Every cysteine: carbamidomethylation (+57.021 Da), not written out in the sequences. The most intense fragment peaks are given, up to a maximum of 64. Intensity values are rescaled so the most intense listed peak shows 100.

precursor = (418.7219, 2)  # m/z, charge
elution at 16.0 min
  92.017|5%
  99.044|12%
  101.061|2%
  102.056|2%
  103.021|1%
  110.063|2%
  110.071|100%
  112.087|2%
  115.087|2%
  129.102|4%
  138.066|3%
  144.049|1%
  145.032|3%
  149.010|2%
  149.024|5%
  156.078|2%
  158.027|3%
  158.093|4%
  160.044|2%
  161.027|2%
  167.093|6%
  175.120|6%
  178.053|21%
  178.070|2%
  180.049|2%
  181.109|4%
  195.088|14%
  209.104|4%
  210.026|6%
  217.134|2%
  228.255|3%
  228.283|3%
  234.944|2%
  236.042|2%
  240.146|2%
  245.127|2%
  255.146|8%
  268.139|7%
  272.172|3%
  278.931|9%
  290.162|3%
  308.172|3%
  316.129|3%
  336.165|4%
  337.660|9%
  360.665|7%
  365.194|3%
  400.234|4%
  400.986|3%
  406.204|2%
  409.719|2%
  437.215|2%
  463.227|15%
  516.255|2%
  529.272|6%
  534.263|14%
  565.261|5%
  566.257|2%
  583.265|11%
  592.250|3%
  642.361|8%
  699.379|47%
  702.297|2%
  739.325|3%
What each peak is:
mz,ion
102.056,imm. E
110.071,imm. H
112.087,imm. R-17
158.093,y1-17
167.093,a2
175.120,y1
195.088,b2
255.146,y2-17
272.172,y2
290.162,b3-18
308.172,b3
400.234,y3
409.719,precursor-18^2
437.215,b4
529.272,y4
642.361,y5
699.379,y6
Top candidate: HGIEQPR - 99%
Modified residues: none | Precursor error: -1.0 ppm | Matched intensity: 51% | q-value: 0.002

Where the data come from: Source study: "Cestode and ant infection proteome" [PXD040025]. The origin of the sample is Temnothorax nylanderi. Enzymatic digestion was performed using trypsin. Fragmentation by HCD; spectra measured on Q Exactive HF.